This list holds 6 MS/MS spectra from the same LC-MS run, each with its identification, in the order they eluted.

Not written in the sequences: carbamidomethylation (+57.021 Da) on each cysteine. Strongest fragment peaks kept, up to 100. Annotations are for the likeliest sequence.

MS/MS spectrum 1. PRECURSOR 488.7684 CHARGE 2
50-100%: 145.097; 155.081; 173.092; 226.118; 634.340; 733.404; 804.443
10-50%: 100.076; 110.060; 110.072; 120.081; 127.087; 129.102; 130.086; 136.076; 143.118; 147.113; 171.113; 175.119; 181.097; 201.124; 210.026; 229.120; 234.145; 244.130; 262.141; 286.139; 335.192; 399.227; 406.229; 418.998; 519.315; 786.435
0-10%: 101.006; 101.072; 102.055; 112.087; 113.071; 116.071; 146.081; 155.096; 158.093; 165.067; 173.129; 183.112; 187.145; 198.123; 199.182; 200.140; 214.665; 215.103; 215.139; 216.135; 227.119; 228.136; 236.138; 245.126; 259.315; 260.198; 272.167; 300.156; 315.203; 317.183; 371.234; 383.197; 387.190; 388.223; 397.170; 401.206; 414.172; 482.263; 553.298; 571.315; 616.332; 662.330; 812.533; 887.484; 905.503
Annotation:
129.102 → y1-18
130.086 → y1-17
143.118 → internal-AV-28
145.097 → a2
147.113 → y1
155.081 → b2-18
171.113 → internal-AV
173.092 → b2
201.124 → internal-DI-28
215.103 → internal-VD
216.135 → a3
226.118 → b3-18
229.120 → internal-DI
234.145 → y2
244.130 → b3
286.139 → internal-AVD
300.156 → internal-DIA
317.183 → y3-18
335.192 → y3
387.190 → internal-TAVD
388.223 → y4-18
401.206 → internal-DIAT
406.229 → y4
519.315 → y5
553.298 → b6-18
571.315 → b6
616.332 → y6-18
634.340 → y6
733.404 → y7
786.435 → y8-18
804.443 → y8
887.484 → y9-18
905.503 → y9
Proposed sequence: ATAVDIATSK - 0.99

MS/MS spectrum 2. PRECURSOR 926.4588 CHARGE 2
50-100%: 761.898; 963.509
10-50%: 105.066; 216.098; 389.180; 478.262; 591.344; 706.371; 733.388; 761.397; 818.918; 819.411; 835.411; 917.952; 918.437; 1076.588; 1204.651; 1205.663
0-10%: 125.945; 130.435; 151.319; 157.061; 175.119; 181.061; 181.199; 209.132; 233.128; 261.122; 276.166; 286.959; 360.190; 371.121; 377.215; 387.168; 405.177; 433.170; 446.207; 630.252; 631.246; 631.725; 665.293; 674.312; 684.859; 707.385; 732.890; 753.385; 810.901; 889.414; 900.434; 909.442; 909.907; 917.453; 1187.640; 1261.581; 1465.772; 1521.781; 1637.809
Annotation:
175.119 → y1
216.098 → b2
233.128 → internal-PY-28
261.122 → internal-PY
276.166 → y2
360.190 → y3-17
371.121 → b4-17
377.215 → y3
389.180 → internal-PYQ
433.170 → internal-DGPY
478.262 → y4
591.344 → y5
630.252 → b6-18
631.246 → b6-17
706.371 → y6
732.890 → y12^2
761.397 → y13^2
818.918 → y14^2
835.411 → y7
889.414 → b8
917.453 → parent-18^2
917.952 → parent-17^2
963.509 → y8
1076.588 → y9
1187.640 → y10-17
1204.651 → y10
1205.663 → y10 iso1
1261.581 → b11
1521.781 → y13
Proposed sequence: SQDGPYQIKEDITTTR - 0.99

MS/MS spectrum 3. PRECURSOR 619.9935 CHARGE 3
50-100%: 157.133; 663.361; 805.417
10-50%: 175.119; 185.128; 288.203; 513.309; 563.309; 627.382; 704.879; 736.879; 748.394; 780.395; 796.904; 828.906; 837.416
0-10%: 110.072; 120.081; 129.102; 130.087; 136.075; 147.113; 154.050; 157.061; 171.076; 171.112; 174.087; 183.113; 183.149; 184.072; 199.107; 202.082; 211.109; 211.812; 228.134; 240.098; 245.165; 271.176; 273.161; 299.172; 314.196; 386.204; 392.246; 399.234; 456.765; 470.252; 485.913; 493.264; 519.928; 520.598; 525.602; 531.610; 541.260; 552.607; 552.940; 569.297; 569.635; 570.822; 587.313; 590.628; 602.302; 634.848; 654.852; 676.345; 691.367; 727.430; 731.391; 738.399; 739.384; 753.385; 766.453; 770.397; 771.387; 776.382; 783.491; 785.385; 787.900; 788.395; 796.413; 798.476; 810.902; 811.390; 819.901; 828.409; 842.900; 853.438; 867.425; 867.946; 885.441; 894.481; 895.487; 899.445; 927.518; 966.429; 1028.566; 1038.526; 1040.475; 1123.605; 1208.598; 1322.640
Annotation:
157.133 → a2
174.087 → internal-NS-28
175.119 → y1
184.072 → internal-NS-18
185.128 → b2
202.082 → internal-NS
228.134 → internal-LN
271.176 → a3
288.203 → y2
299.172 → b3
314.196 → y5^2
386.204 → b4
392.246 → y6^2
399.234 → y3-18
456.765 → y7^2
513.309 → y8^2
520.598 → y13^3
570.822 → y9^2
627.382 → y5
634.848 → y10^2
654.852 → y11-17^2
663.361 → y11^2
704.879 → y12-64^2
736.879 → y12^2
748.394 → y13-64^2
766.453 → y6-17
771.387 → y13-18^2
780.395 → y13^2
805.417 → y14-64^2
828.409 → y14-18^2
828.906 → y14-17^2
837.416 → y14^2
885.441 → y15-17^2
1123.605 → y9-17
Proposed sequence: ALNSM[Oxidation]GQDLERPLELR - 0.90

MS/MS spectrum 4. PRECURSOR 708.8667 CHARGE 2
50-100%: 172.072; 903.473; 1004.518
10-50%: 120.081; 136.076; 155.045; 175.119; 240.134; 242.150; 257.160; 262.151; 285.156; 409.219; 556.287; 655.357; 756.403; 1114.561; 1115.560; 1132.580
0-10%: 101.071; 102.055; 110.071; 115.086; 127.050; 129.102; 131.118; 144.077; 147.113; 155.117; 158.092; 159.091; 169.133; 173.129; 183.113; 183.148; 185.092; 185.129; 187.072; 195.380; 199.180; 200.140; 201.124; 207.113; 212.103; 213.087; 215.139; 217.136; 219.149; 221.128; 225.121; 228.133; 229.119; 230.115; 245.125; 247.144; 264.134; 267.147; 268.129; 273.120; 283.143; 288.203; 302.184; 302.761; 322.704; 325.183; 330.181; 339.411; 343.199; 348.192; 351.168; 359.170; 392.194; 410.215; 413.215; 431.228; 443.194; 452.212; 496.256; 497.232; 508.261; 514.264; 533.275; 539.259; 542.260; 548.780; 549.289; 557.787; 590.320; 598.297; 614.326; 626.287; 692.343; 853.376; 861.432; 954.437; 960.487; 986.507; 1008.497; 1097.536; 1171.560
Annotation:
101.071 → Imm-Q
120.081 → Imm-F
144.077 → a2
155.045 → b2-17
158.092 → y1-17
172.072 → b2
173.129 → internal-TV-28
175.119 → y1
183.113 → internal-TV-18
200.140 → internal-NI-28
201.124 → internal-TV
212.103 → internal-QT-18
219.149 → internal-VF-28
228.133 → internal-NI
230.115 → internal-QT
242.150 → internal-IQ
245.125 → y2-17
247.144 → internal-VF
257.160 → a3
262.151 → y2
267.147 → b3-18
268.129 → b3-17
285.156 → b3
330.181 → internal-FTV-18
343.199 → internal-IQT
348.192 → internal-FTV
392.194 → y3-17
409.219 → y3
413.215 → b4
496.256 → b5-18
497.232 → b5-17
514.264 → b5
539.259 → y4-17
556.287 → y4
557.787 → y9-18^2
614.326 → y10-18^2
655.357 → y5
756.403 → y6
903.473 → y7
986.507 → y8-18
1004.518 → y8
1114.561 → y9-18
1115.560 → y9-17
1132.580 → y9
Proposed sequence: GNIQTFTVFFSR - 0.99

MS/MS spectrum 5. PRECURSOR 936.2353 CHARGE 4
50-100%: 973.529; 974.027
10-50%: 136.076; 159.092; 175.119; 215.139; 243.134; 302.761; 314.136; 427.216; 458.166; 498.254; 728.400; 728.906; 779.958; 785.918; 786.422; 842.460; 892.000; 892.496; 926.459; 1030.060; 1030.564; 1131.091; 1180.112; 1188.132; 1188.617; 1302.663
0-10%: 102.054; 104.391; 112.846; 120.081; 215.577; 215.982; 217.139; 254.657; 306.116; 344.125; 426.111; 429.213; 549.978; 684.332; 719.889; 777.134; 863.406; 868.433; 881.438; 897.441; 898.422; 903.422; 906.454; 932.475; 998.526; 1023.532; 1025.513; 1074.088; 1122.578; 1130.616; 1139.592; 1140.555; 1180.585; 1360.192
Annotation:
102.054 → Imm-E
136.076 → Imm-Y
159.092 → Imm-W
175.119 → y1
215.139 → a2
243.134 → b2
314.136 → internal-PTD
344.125 → internal-PMD
427.216 → internal-PTDL
429.213 → b3
498.254 → internal-PTDLA
719.889 → y12-17^2
728.400 → y12^2
728.906 → y12^2 iso1
785.918 → y13^2
786.422 → y13^2 iso1
842.460 → y14^2
868.433 → y22^3
892.000 → y15^2
892.496 → y15^2 iso1
906.454 → y23^3
926.459 → b8
973.529 → y16^2
974.027 → y16^2 iso1
998.526 → y8-17
1025.513 → b9
1030.060 → y17^2
1030.564 → y17^2 iso1
1130.616 → y19^2
1139.592 → b10
1188.132 → y20^2
Proposed sequence: LEWPTDLAVNPMDNSLYVLDNNIVLQISENRR - 0.90

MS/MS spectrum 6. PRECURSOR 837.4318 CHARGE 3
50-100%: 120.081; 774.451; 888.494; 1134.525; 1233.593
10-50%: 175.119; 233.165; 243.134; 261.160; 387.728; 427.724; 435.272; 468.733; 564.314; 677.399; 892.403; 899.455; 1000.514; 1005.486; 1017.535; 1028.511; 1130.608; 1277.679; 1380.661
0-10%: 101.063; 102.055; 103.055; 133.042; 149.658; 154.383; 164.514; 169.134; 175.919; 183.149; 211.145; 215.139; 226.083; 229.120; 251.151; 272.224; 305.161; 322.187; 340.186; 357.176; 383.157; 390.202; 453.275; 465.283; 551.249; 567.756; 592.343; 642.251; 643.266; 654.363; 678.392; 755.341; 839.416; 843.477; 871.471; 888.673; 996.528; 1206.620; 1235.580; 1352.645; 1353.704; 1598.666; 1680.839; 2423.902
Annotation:
102.055 → Imm-E
120.081 → Imm-F
133.042 → Imm-C(cam)
175.119 → y1
183.149 → internal-PL-28
211.145 → internal-PL
215.139 → internal-LE-28
229.120 → internal-EV
233.165 → internal-FL-28
243.134 → internal-LE
251.151 → internal-LH
261.160 → internal-FL
305.161 → y2-17
322.187 → y2
340.186 → internal-PLE
357.176 → internal-LEN
383.157 → b4
387.728 → y6^2
390.202 → internal-FLE
435.272 → y3
564.314 → y4
642.251 → b6
677.399 → y5
755.341 → b7
774.451 → y6
871.471 → y7-17
888.494 → y7
892.403 → b8
1000.514 → y8-17
1005.486 → b9
1017.535 → y8
1134.525 → b10
1233.593 → b11
1277.679 → y10
1380.661 → b12
Proposed sequence: [Gln->pyro-Glu]-QSPSCVLHLEVFLENPLELFR - 0.99

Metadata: The study's record names Mus musculus and Rattus norvegicus. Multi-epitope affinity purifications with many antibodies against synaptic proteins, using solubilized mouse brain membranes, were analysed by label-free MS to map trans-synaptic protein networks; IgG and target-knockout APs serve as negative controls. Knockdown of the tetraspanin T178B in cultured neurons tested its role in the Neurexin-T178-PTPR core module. The digestion used trypsin.